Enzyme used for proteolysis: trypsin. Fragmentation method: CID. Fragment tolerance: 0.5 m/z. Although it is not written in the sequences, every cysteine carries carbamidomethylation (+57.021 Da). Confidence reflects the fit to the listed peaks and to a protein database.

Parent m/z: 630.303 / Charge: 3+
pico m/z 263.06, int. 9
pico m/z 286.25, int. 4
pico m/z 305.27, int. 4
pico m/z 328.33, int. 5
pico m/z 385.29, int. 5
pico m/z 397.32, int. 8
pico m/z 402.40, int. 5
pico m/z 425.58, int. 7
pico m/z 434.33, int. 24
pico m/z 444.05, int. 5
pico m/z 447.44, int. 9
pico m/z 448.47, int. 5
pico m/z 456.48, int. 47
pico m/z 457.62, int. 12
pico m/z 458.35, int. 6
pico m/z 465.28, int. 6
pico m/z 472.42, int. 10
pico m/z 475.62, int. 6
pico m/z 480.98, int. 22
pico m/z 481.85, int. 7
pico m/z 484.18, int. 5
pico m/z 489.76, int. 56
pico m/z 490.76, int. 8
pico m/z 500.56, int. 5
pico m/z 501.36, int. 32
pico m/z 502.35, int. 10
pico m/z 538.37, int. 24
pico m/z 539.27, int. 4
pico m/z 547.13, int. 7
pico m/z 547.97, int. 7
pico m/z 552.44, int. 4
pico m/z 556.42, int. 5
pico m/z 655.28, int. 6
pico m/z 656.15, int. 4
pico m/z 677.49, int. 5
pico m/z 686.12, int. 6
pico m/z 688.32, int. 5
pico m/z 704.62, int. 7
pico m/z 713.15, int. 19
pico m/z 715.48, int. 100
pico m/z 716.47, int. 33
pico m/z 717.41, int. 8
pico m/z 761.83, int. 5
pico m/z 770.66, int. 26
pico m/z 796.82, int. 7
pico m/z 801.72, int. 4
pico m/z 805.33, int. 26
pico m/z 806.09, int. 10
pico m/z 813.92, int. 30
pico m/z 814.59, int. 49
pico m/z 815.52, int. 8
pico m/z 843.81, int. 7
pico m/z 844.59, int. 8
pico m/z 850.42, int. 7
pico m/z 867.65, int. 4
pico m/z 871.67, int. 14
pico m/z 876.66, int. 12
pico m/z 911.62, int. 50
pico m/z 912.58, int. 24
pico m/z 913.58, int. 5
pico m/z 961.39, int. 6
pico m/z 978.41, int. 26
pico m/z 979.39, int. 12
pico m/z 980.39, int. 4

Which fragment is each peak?
305.27 (y(3) +SAK), 501.36 (y(5) +PV), 715.48 (y(7) +TL), 814.59 (y(8) +V), 911.62 (y(9) +P), 456.48 (y(9)++), 713.15 (y(13)++), 770.66 (y(14)++ +D), 813.92 (y(15)++ +S), 871.67 (y(16)++ +D), 263.06 (b(2) +M[+15.9949]D), 465.28 (b(4) +SD), 850.42 (b(7) +DRN), 978.41 (b(8) +Q), 489.76 (b(8)++), 538.37 (b(9)++ +P), 447.44 (y(9)-H2O++), 961.39 (b(8)-NH3), 502.35 (y(5) iso1), 716.47 (y(7) iso1), 815.52 (y(8) iso1), 912.58 (y(9) iso1), 979.39 (b(8) iso1)

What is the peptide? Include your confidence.
#1 M[+15.9949]DSDDRNQPVTLPVSAK | 90%

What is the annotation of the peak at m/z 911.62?
You are looking at y(9) at m/z 911.62, which corresponds to the last 9 residues (PVTLPVSAK), charge 1+.